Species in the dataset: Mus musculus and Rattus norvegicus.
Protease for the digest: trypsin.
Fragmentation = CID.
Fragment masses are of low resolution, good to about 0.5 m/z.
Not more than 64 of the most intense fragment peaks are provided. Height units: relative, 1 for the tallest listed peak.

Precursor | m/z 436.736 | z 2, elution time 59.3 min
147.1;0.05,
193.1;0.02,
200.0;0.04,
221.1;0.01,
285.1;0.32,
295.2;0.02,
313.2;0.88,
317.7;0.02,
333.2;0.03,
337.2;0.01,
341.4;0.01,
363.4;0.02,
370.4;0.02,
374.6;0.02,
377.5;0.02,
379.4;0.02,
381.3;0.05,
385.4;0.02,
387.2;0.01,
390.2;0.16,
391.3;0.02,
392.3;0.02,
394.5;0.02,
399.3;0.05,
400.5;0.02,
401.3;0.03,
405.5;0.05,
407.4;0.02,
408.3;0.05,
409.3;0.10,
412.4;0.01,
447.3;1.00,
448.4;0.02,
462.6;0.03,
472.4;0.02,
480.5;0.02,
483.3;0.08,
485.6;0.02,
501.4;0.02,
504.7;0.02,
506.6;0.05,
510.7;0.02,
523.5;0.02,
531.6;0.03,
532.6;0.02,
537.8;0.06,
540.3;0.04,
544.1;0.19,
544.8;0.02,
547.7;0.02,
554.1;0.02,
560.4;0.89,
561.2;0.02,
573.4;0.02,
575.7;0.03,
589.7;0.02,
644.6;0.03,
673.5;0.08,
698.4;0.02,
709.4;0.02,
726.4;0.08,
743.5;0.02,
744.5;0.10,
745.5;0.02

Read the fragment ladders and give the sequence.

The precursor at m/z 436.736, charge 2+, has a neutral mass of 871.457 Da.

y ladder, read from the C-terminal end, beginning with water plus a proton (19.018):
y1 147.1: +128.1 = K/Q
y2 333.2: +186.1 = W
y3 390.2: +57.0 = G
y4 447.3: +57.1 = G
y5 560.4: +113.1 = L/I
y6 673.5: +113.1 = L/I
From the last y ion to the intact peptide (MH+): 199.0 = a gap consistent with A + K/Q

Reading from the N-terminal end, the b series starts at a proton (1.007):
b2 200.0: +199.0 = a gap consistent with A + K/Q
b3 313.2: +113.2 = L/I
b5 483.3: +170.1 = a gap consistent with A + V, or G + L/I
b6 540.3: +57.0 = G
b7 726.4: +186.1 = W
The gap from the last b ion to the whole peptide (MH+, less water) is 128.1, which corresponds to K/Q

These steps get as far as [gap 199.0]LLGGW(K/Q), leaving the gaps open. Leu and Ile weigh the same, so both are written L.

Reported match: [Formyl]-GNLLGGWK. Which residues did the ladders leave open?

[Formyl]-GN weighs 199.059, for the gap of 199.0.
Its calculated mass is 871.455 Da, and the precursor gives 871.457.

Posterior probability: 85%
Identified fragments: 147.1 -> y1, 200.0 -> b2, 285.1 -> a3, 313.2 -> b3, 333.2 -> y2, 390.2 -> y3, 391.3 -> y3 M+1, 408.3 -> b4-H2O, 409.3 -> b4-NH3, 447.3 -> y4, 448.4 -> y4 M+1, 483.3 -> b5, 540.3 -> b6, 560.4 -> y5, 561.2 -> y5 M+1, 673.5 -> y6, 726.4 -> b7